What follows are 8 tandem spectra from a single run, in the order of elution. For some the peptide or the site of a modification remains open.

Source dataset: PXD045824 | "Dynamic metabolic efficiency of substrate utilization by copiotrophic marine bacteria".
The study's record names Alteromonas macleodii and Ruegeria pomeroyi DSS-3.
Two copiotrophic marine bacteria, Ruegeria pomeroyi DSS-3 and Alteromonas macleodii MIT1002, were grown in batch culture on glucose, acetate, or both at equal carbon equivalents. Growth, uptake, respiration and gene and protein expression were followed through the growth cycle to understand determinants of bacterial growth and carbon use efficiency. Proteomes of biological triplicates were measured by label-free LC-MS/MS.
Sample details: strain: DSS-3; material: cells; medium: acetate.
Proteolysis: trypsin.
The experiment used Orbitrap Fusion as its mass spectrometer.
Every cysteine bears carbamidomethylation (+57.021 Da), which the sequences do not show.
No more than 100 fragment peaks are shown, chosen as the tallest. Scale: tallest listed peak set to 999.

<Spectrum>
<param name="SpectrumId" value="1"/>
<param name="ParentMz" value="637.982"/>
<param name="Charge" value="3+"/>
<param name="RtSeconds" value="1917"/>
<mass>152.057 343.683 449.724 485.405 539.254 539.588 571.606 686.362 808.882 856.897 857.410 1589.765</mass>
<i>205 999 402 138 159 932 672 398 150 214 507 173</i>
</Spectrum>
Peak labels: {"y5^2": 343.683, "y7^2": 449.724, "y13^3": 539.254, "y14^3": 571.606, "y5": 686.362, "y14^2": 856.897}
Plausible peptides:
- KAPPPEQHEPDPERER	toss-up
Observed mass: 1910.924 Da

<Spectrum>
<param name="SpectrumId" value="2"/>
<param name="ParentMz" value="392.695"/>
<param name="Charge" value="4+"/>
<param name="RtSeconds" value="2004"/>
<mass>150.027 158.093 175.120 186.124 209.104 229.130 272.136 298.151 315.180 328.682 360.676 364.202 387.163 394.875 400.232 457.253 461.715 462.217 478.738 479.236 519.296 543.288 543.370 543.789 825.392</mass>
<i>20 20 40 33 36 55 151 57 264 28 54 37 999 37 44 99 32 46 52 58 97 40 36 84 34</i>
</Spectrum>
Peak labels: {"int KG": 186.124, "int AH": 209.104, "b2": 272.136, "b5-17^2": 298.151, "y6^2": 328.682, "y7^2": 364.202, "b3": 387.163, "y10^2": 478.738, "y10^2 M+1": 479.236, "y5": 519.296, "y8-17": 825.392}
Plausible peptides:
- RDDPKGGDAHGMAIK	very likely
Matched intensity: 65%
Cleavages seen: 6 of 14
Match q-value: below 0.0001
From protein: Catalase (SPO2184, Q5LRE6)
Protein positions: 90-104
Observed mass: 1566.751 Da

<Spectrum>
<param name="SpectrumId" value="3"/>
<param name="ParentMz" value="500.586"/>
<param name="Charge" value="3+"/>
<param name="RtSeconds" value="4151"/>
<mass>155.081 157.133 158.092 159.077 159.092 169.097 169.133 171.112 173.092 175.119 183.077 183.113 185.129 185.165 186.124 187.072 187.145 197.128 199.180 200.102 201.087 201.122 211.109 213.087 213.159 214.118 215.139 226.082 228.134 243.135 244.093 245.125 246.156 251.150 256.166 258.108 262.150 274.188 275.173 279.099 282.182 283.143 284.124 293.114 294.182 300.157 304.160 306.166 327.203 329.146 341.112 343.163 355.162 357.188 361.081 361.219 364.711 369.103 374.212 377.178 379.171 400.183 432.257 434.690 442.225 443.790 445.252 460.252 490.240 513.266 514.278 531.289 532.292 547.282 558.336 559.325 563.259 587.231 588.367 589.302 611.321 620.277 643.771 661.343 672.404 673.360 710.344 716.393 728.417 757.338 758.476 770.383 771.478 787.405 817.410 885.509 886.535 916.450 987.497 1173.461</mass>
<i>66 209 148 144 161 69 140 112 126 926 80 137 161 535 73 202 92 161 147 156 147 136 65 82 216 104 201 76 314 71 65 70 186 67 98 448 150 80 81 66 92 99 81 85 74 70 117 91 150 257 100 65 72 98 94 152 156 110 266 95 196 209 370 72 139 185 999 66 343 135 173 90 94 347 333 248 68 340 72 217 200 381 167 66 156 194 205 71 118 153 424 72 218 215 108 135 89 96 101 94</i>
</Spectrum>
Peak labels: {"y1-17": 158.092, "y1": 175.119, "y2": 246.156, "int AAL": 256.166, "b3": 258.108, "int DLA": 300.157, "int AALA": 327.203, "b4": 329.146, "int NDL": 343.163, "y3-17": 357.188, "y3": 374.212, "b5": 400.183, "y4": 445.252, "b6": 513.266, "y5": 558.336, "y6": 673.360, "y7-17": 770.383, "y7": 787.405, "y8": 916.450}
Plausible peptides:
- AADAALAENDLAQAR	near certain
Matched intensity: 29%
Cleavages seen: 12 of 14
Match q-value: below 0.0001
From protein: TIGR01620 family protein (SPO3140, Q5LNR3)
Protein positions: 127-141
Observed mass: 1498.736 Da
Looks chimeric with: VLIGDDEHGWSDR, 3+, precursor 500.23. Ions: b2 213.159, y3 377.178, y4 563.259, y5 620.277, y6 757.338, y10 1173.461

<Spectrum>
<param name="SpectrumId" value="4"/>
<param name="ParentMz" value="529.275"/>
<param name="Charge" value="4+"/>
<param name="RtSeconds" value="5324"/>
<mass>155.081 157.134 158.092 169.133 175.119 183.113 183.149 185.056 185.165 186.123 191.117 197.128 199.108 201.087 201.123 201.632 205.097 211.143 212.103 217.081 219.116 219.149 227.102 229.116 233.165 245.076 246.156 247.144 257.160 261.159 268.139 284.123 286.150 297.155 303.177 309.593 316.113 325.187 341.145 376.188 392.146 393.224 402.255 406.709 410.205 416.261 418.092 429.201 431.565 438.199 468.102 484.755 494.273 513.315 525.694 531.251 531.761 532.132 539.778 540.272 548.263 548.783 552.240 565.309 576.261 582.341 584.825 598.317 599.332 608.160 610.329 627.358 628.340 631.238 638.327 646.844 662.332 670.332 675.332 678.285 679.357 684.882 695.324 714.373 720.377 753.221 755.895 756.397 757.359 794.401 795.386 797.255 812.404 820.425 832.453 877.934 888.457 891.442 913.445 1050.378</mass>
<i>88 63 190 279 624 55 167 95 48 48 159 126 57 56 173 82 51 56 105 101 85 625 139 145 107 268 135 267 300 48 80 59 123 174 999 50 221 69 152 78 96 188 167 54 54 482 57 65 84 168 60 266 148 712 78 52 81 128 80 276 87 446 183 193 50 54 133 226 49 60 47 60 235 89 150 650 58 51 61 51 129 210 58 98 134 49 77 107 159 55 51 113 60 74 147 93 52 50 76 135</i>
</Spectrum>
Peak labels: {"y1-17": 158.092, "y1": 175.119, "y3^2": 201.632, "a2": 219.149, "b2": 247.144, "y5-17^2": 286.150, "int DEA": 316.113, "int PVQ": 325.187, "int FLD": 376.188, "y3": 402.255, "y7^2": 406.709, "int LDEA": 429.201, "y12^3": 431.565, "y9^2": 484.755, "y10-18^2": 539.778, "y10-17^2": 540.272, "y10^2": 548.783, "y11^2": 598.317, "y12-17^2": 638.327, "y12^2": 646.844, "b6": 675.332, "y13^2": 720.377, "y14^2": 755.895, "y14^2 M+1": 756.397, "y7-18": 794.401, "y7-17": 795.386, "y7": 812.404, "y15^2": 820.425, "y16^2": 877.934}
Plausible peptides:
- VFLDEAFPVQGVSHADARR	near certain
Matched intensity: 37%
Cleavages seen: 12 of 18
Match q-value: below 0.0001
From protein: Malate synthase G (glcB, Q5LPK9)
Protein positions: 171-189
Observed mass: 2113.071 Da

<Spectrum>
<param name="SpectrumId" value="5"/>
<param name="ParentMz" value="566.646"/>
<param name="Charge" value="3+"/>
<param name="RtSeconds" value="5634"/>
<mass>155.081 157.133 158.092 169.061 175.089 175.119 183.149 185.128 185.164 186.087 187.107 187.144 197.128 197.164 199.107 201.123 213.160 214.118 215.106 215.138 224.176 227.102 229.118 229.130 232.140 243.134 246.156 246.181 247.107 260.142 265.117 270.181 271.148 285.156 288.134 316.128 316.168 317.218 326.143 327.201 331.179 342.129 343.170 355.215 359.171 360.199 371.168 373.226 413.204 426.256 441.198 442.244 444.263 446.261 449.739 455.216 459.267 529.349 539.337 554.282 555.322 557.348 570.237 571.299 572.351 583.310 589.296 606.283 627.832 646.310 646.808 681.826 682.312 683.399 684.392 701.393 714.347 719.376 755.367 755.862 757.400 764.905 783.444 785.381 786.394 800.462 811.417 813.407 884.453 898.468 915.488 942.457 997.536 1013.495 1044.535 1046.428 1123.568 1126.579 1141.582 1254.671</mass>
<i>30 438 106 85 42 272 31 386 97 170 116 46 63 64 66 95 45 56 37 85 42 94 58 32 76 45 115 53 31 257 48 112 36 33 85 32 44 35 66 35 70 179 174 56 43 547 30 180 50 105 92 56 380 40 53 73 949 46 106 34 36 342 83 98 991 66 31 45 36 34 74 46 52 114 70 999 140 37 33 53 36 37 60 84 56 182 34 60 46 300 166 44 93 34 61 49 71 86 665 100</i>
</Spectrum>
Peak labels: {"a2": 157.133, "y1-17": 158.092, "y1": 175.119, "b2": 185.128, "int LV-28": 185.164, "int NA": 186.087, "int PE-28": 199.107, "int VE-28": 201.123, "int LV": 213.160, "int VN": 214.118, "int EL-28": 215.138, "int PE": 227.102, "int VE": 229.118, "y2-17": 229.130, "int EL": 243.134, "y2": 246.156, "int MK": 260.142, "int VNA": 285.156, "b3": 316.168, "int LVN": 327.201, "int AMK": 331.179, "int PED": 342.129, "y3-17": 343.170, "y3": 360.199, "int MKL": 373.226, "b4-18": 426.256, "int PEDV": 441.198, "y4-17": 442.244, "b4": 444.263, "b8^2": 449.739, "int LPED": 455.216, "y4": 459.267, "a5": 529.349, "b5-18": 539.337, "y5-17": 555.322, "b5": 557.348, "int PEDVE": 570.237, "y10^2": 571.299, "y5": 572.351, "y11^2": 627.832, "y6": 701.393, "y13^2": 757.400, "b7": 783.444, "y7": 800.462, "b8": 898.468, "y8": 915.488, "b9": 997.536, "y9": 1044.535, "y10-18": 1123.568, "b10": 1126.579, "y10": 1141.582, "y11": 1254.671}
Plausible peptides:
- IAMKLPEDVELVNAR	near certain
Matched intensity: 79%
Cleavages seen: 13 of 14
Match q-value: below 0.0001
From protein: DNA gyrase subunit A (gyrA, Q5LRS4)
Protein positions: 681-695
Observed mass: 1696.916 Da

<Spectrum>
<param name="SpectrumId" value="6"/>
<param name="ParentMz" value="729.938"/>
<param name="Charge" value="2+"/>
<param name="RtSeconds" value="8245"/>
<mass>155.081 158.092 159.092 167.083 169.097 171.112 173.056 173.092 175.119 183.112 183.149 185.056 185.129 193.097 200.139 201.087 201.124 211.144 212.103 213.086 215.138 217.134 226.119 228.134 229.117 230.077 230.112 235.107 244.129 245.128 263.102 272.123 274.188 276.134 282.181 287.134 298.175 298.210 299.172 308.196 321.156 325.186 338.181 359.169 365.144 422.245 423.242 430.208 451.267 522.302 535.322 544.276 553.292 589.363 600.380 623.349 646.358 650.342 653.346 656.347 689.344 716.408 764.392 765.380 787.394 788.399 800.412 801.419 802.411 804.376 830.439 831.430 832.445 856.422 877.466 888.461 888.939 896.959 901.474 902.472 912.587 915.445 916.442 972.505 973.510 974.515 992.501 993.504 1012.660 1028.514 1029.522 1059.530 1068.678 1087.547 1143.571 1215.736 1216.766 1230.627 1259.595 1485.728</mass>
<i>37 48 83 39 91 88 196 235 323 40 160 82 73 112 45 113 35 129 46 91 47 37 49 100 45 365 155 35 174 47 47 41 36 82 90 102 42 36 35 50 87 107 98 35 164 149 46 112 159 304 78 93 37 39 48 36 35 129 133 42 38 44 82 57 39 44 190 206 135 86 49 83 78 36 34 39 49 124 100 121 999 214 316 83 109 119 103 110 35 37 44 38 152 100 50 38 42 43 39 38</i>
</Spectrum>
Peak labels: {"b2-18": 155.081, "y1-17": 158.092, "b2": 173.092, "y1": 175.119, "b3-18": 226.119, "b3": 244.129, "int AFG": 276.134, "b5-18": 430.208, "y5": 589.363, "y8": 912.587, "y10": 1068.678, "y11": 1215.736}
Plausible peptides:
- TAAFGVPLITLLSR	very likely
Matched intensity: 23%
Cleavages seen: 6 of 13
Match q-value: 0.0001
From protein: RNA helicase (SPO2478, V5UYF4)
Protein positions: 53-66
Observed mass: 1457.861 Da
Looks chimeric with: DGGYPPLNLDNIDFMALYR, 3+, precursor 728.68. Ions: b2 173.056, b3 230.077, y2 338.181, y3 451.267, y4 522.302, y5 653.346, y6 800.412

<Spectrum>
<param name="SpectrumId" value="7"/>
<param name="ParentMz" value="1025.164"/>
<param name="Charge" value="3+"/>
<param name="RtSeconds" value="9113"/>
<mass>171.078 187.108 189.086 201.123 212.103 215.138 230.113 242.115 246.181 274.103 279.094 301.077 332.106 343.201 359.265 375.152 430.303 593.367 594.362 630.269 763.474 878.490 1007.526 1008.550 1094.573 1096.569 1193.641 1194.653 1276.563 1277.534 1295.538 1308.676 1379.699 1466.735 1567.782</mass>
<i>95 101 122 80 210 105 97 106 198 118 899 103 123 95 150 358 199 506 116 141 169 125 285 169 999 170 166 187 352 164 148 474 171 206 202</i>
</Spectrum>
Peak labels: {"int TS-18": 171.078, "int VS": 187.108, "int TS": 189.086, "int VT": 201.123, "int GAT-18": 212.103, "int TL": 215.138, "int GAT": 230.113, "y2": 246.181, "int GDT": 274.103, "int GATL": 343.201, "y3": 359.265, "int GDTT": 375.152, "y4": 430.303, "y5": 593.367, "y7": 763.474, "y8": 878.490, "y10": 1094.573, "y11": 1193.641, "y11 M+1": 1194.653, "b14-17": 1277.534, "y12": 1308.676, "y13": 1379.699, "y14": 1466.735, "y15": 1567.782}
Plausible peptides:
- GNDGDTTTFGVGATLVTSADVSEDAVYALVK	very likely
Matched intensity: 67%
Cleavages seen: 12 of 30
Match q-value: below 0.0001
From protein: TRAP transporter solute receptor, TAXI family (SPO2187, Q5LRE3)
Protein positions: 255-285
Observed mass: 3072.470 Da

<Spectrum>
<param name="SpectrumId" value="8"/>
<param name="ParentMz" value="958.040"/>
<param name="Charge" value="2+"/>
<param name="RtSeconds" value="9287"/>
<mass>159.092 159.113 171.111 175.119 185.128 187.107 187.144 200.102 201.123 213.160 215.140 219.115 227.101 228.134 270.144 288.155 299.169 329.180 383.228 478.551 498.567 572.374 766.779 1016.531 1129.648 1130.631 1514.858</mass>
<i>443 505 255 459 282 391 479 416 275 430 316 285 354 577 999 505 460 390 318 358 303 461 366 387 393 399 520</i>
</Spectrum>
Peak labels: {"a2": 159.113, "b2": 187.107, "int IGG": 228.134, "b3-18": 270.144, "b3": 288.155, "int INA": 299.169, "int TIN": 329.180, "b4-18": 383.228, "y6": 572.374, "y11": 1129.648, "y15": 1514.858}
Plausible peptides:
- SVTINATVDESLIGGLVVK	very likely
Matched intensity: 49%
Cleavages seen: 5 of 18
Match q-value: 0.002
From protein: ATP synthase subunit delta (atpH, Q5LNN8)
Protein positions: 143-161
Observed mass: 1914.065 Da